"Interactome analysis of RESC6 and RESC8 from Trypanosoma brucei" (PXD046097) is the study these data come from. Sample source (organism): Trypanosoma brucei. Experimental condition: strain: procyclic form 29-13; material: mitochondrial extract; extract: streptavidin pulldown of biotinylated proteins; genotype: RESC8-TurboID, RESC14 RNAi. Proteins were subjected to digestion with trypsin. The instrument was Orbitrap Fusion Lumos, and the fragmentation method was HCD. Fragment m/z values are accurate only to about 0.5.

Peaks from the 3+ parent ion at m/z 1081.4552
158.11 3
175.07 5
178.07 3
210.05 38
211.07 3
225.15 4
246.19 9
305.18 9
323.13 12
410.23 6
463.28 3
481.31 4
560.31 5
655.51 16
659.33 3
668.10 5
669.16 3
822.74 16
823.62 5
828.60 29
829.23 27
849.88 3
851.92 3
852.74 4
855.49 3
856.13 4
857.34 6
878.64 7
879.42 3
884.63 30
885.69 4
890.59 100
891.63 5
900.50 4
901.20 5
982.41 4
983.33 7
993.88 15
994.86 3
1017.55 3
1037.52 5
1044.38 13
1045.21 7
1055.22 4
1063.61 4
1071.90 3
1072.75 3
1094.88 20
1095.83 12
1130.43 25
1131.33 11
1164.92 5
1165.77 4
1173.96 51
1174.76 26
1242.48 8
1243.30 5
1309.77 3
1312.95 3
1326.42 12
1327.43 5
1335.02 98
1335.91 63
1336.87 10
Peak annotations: y1 175.07 | y2 246.19 | y9 1063.61 | y22+++ 822.74 | y1-NH3 158.11 | b18++ or b27-H2O+++ 993.88
Suggested sequence: ADNMQMSNARTCYNCGQPGHMSRECPNAR
Certainty: 0.70